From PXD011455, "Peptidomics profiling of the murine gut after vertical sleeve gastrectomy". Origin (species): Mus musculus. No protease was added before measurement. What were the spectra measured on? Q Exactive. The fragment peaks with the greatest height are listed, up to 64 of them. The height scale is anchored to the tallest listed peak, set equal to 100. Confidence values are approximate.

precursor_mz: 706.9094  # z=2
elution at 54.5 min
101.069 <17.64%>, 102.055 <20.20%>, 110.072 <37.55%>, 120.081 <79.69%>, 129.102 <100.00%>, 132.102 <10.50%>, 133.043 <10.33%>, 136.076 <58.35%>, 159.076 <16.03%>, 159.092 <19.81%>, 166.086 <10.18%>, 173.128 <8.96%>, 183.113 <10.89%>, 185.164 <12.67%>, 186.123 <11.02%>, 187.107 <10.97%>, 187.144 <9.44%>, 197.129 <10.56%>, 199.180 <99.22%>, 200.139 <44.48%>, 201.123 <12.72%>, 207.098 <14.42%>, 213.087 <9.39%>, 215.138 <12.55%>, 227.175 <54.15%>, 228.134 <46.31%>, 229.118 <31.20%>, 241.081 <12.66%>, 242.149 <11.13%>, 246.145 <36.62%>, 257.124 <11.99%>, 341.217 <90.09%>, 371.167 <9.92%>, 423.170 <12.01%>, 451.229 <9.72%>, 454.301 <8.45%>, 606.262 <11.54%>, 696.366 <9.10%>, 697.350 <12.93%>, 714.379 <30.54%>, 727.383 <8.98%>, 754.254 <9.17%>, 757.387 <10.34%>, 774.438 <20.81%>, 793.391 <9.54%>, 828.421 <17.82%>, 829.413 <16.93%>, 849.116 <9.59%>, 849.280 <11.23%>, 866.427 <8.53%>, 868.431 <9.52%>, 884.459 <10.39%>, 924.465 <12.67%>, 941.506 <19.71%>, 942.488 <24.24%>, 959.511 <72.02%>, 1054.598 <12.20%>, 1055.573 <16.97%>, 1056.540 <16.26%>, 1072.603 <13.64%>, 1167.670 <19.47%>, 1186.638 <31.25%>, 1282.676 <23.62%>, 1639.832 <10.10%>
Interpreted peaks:
132.10  y1
246.15  y2
774.44  y7
959.51  y9
1072.60  y10
1186.64  y11
227.18  b2
341.22  b3
454.30  b4
1167.67  b11
228.13  y2-H2O
229.12  y2-NH3
941.51  y9-H2O
942.49  y9-NH3
1055.57  y10-NH3
199.18  a2
102.06  imm. E
Peptide candidates: {"LINLGQGKETLNL": "99%"}
Formula: C62H109N17O20
Error: +0.5 ppm
Cleavages seen: 6 of 12
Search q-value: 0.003
Organism: Mus musculus
Measured neutral mass: 1411.804 Da